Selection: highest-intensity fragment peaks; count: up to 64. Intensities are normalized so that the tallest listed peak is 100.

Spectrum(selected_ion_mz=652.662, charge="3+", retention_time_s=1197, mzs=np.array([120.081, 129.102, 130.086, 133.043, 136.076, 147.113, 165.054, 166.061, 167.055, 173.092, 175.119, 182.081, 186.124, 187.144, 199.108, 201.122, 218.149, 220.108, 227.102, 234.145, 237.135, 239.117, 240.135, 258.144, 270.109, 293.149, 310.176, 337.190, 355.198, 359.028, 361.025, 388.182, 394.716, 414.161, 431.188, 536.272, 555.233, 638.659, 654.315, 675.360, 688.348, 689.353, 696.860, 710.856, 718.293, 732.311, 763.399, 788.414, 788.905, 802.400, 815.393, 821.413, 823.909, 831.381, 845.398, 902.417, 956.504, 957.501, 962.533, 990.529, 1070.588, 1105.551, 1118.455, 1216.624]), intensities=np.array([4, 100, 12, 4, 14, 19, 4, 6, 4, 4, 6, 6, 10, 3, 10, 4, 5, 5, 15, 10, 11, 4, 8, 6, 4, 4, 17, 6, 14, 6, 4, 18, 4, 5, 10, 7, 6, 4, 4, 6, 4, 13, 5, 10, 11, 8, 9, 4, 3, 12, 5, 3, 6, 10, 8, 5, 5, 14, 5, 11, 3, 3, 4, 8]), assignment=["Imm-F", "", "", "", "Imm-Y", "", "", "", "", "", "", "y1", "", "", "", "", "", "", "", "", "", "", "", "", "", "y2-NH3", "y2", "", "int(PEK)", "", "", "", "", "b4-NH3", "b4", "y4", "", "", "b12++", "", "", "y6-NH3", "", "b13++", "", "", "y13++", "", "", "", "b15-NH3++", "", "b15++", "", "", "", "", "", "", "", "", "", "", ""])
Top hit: (carb)-SGKDPNHFRPAGLPEKY
Match confidence: long shot, 35%
Other possibilities: nothing close
Measured neutral mass: 1954.964 Da

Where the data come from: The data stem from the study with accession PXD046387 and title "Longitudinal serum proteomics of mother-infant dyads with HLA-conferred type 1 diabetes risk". Organism(s): Homo sapiens. Sample conditions: material: serum; clinical group: HLA-conferred type 1 diabetes risk; time: time of delivery. The sample was digested using trypsin. For these measurements the instrument was Q Exactive HF and fragmentation was done by HCD.